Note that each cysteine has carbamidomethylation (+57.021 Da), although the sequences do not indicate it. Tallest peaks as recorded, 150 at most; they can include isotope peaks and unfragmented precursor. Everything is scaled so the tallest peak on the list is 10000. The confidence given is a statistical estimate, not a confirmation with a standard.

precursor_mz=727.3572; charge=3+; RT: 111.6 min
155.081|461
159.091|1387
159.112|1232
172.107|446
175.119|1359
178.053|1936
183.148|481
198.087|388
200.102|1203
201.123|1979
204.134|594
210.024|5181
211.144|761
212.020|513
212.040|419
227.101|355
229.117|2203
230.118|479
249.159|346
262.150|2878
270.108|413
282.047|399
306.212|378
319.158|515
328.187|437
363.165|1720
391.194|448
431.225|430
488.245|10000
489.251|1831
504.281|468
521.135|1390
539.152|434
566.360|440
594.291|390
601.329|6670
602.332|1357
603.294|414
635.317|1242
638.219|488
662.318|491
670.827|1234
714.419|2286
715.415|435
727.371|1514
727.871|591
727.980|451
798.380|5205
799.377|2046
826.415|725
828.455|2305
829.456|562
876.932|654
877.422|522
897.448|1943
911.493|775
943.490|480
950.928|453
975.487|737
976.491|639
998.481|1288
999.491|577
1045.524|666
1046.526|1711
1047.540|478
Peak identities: 172.107 (a2), 175.119 (y1), 183.148 (internal-LP-CO), 200.102 (b2), 201.123 (internal-LS), 211.144 (internal-LP), 227.101 (internal-PE), 229.117 (internal-DL), 230.118 (internal-DL isotope), 262.150 (y2), 363.165 (b3), 391.194 (y3), 488.245 (y4), 489.251 (y4 isotope), 601.329 (y5), 602.332 (y5 isotope), 714.419 (y6), 828.455 (y7), 829.456 (y7 isotope), 911.493 (y8-CH4SO), 975.487 (y8), 976.491 (y8 isotope), 1046.526 (y9)
Assignment: QAYLSQDLTNAM[Oxidation]NILPESR
Confidence: very high
Alternative assignments: none
Mods: oxidation on M12 | Formula: C92H150N26O33S | Monoisotopic mass: 2179.0579 Da | Precursor error: -3.7 ppm | Intensity explained: 52% | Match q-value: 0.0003 | Measured neutral mass: 2179.050 Da | Order taken from the database: Q1-A2, L4-N10

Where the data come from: Source species: Arabidopsis thaliana. Recorded for this sample: material: seedlings; genotype: 35S:GFP-BPM6 overexpression; extract: co-immunoprecipitation. Peptides were generated by digestion with trypsin. The experiment used Q Exactive as its mass spectrometer.